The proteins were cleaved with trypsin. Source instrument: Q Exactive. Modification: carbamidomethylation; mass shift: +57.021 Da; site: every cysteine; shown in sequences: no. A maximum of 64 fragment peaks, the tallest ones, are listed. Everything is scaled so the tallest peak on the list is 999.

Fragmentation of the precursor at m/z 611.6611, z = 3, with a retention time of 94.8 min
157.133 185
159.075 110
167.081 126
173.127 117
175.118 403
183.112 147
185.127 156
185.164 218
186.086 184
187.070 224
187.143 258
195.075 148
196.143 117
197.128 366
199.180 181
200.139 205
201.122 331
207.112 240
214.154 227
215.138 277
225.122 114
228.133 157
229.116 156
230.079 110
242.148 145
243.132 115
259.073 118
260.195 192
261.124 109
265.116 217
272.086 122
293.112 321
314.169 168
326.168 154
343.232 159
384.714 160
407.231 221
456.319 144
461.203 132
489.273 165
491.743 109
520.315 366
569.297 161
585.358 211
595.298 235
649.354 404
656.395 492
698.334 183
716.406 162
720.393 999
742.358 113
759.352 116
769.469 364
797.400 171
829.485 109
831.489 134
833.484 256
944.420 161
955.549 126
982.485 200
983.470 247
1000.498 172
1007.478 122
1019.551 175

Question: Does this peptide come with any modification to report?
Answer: Yes. Modification list: oxidation on M14.

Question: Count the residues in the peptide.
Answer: 16 residues.

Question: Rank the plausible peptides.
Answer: QLTKDEVGEIAEIM[Oxidation]LK, confident, 99%

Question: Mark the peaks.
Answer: y2 at 260.195, y3 at 407.231, y4 at 520.315, y5 at 649.354, y6 at 720.393, y7 at 833.484, y9 at 1019.551, b2 at 242.148, b9 at 1000.498, y3-CH4SO at 343.232, y4-CH4SO at 456.319, y5-CH4SO at 585.358, y6-CH4SO at 656.395, y9-CH4SO at 955.549, b2-NH3 at 225.122, b3-NH3 at 326.168, b5-NH3 at 569.297, b6-NH3 at 698.334, b7-NH3 at 797.400, b9-H2O at 982.485, b9-NH3 at 983.470, b9-H2O^2+ at 491.743, a2 at 214.154, int(EIA) at 314.169, int(AEIM[Oxidation]) at 461.203

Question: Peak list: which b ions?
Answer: b2 and b9.

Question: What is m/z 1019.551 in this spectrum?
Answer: Peak m/z 1019.551 -> y9: the last 9 residues (GEIAEIMLK), charge 1+.

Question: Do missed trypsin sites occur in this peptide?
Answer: 1, on the C-terminal side of K4.

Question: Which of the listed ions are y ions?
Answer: y2, y3, y4, y5, y6, y7 and y9.